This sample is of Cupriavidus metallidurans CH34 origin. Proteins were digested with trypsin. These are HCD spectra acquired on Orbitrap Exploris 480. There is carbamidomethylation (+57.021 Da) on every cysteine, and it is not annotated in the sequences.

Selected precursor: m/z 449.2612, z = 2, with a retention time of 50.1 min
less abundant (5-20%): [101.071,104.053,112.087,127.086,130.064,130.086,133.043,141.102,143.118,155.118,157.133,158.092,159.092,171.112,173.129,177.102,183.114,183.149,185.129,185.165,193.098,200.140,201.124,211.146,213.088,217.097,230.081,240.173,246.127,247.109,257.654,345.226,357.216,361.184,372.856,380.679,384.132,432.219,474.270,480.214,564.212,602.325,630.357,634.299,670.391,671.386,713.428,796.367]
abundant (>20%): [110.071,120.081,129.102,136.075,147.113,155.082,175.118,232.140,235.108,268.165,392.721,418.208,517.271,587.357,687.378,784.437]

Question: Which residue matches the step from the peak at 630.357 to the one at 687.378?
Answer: The difference is 57.021, which corresponds to glycine (G), residue mass 57.021.

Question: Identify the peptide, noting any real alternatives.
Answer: LPGLVADGR
Posterior probability: 0.99

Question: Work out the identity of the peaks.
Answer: y1+ 175.118; y2+ 232.140; y4+ 418.208; y5+ 517.271; y6+ 630.357; y7+ 687.378; y8+ 784.437; y8++ 392.721; b2+ 211.146; b3+ 268.165; y1-NH3+ 158.092; a2+ 183.149; a3+ 240.173; immonium R-NH3 112.087

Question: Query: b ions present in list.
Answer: b2 and b3.

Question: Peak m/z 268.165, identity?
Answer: The peak at m/z 268.165 belongs to b3+, i.e. the first 3 residues (LPG), charge 1+.

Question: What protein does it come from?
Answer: Cytidylate kinase (cmk, Q1LQG9), residues 118 to 126.